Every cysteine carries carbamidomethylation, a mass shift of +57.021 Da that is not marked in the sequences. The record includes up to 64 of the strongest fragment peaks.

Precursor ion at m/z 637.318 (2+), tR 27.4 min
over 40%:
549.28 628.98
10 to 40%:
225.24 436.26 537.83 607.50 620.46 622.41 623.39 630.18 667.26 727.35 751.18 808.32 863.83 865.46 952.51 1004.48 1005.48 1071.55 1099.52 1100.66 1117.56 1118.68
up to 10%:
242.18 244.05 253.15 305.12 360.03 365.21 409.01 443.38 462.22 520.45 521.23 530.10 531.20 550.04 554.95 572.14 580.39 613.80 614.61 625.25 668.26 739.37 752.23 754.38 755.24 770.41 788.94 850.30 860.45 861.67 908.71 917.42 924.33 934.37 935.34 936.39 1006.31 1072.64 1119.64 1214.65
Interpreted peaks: {"580.39": "y6", "667.26": "y7 +S", "754.38": "y8 +S", "917.42": "y9 +Y", "1004.48": "y10 +S", "1117.56": "y11 +I", "520.45": "b4", "808.32": "b8", "865.46": "b9 +G", "952.51": "b10 +S", "1099.52": "b11 +F", "305.12": "y2-NH3", "253.15": "b2-NH3", "934.37": "b10-H2O", "242.18": "a2", "1071.55": "a11", "668.26": "y7 13C", "1005.48": "y10 13C", "1100.66": "b11 13C"}
Putative peptide: RISYSSGGGSFR
Probability correct: 99%
Not ruled out: n/a
PTMs: none
Cleavages seen: 10 of 11

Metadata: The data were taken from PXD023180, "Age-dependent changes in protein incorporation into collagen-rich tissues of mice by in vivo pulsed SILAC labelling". Taxon: Mus musculus. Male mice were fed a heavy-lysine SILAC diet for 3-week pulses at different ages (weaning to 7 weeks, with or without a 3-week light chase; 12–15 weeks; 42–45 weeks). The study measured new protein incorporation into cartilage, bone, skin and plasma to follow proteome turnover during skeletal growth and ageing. Experimental condition: treatment: pulsed SILAC heavy lysine diet. Digest: trypsin. The peptide ions were fragmented by CID. Expect fragment mass errors of up to 0.5 m/z.